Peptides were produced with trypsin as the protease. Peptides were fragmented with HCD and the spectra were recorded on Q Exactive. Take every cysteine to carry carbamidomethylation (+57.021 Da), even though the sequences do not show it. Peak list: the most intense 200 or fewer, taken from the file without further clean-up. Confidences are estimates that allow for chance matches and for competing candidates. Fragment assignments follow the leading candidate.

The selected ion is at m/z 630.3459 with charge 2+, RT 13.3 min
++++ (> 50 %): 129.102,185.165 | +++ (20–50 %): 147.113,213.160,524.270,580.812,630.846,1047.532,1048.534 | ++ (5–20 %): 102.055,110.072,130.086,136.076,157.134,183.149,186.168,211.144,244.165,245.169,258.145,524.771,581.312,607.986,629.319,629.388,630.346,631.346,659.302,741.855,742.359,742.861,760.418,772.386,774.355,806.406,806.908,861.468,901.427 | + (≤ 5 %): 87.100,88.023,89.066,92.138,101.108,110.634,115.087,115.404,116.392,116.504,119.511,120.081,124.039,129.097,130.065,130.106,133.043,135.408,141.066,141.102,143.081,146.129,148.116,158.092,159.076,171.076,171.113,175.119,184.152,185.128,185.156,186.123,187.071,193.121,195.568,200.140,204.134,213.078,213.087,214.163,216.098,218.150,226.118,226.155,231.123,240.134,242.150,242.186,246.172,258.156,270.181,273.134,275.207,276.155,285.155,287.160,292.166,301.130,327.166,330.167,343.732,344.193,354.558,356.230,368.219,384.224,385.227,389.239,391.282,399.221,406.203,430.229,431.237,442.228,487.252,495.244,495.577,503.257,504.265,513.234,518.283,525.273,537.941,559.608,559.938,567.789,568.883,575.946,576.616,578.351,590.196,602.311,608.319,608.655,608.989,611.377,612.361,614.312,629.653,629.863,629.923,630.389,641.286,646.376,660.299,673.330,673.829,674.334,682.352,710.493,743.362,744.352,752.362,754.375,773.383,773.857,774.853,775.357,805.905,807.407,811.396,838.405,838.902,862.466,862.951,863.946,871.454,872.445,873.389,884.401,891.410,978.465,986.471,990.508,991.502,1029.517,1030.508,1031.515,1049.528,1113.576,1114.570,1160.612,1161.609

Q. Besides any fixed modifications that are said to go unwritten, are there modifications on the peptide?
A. No modification to report.

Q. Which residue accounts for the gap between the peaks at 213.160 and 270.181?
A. The peaks are 57.021 apart, matching glycine (G) with residue mass 57.021.

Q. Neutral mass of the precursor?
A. M = (m/z − 1.00728) × 2 = 1258.677 Da.

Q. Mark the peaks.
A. 147.113 -> y1+ | 276.155 -> y2+ | 389.239 -> y3+ | 518.283 -> y4+ | 646.376 -> y5+ | 760.418 -> y6+ | 861.468 -> y7+ | 431.237 -> y7++ | 990.508 -> y8+ | 1047.532 -> y9+ | 524.270 -> y9++ | 1160.612 -> y10+ | 580.812 -> y10++ | 213.160 -> b2+ | 270.181 -> b3+ | 399.221 -> b4+ | 614.312 -> b6+ | 871.454 -> b8+ | 1113.576 -> b10+ | 129.102 -> y1-H2O+ | 130.086 -> y1-NH3+ | 258.145 -> y2-H2O+ | 1029.517 -> y9-H2O+ | 185.165 -> a2+ | 242.186 -> a3+ | 630.346 -> parent++ | 159.076 -> int GE-CO | 171.113 -> int IG | 187.071 -> int GE | 216.098 -> int TN | 344.193 -> int TNK | 101.108 -> imm K | 102.055 -> imm E | 130.106 -> y1-H2O+ M+1 | 148.116 -> y1+ M+1 | 186.168 -> a2+ M+1 | 214.163 -> b2+ M+1 | 524.771 -> y9++ M+1 | 525.273 -> y9++ M+2 | 581.312 -> y10++ M+1 | 630.846 -> parent++ M+1 | 631.346 -> parent++ M+2 | 862.466 -> y7+ M+1 | 1048.534 -> y9+ M+1 | 1049.528 -> y9+ M+2 | 1161.609 -> y10+ M+1

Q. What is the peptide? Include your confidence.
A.
* VIGETNKEIEK, 99%

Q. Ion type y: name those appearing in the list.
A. y1, y2, y3, y4, y5, y6, y7, y8, y9 and y10.

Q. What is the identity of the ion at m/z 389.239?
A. What appears at m/z 389.239 is y3+, namely the last 3 residues (IEK), charge 1+.

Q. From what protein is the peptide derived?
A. GTP cyclohydrolase 1 type 2 homolog (Cthe_0892, A3DDU7, Acetivibrio thermocellus), residues 273 to 283.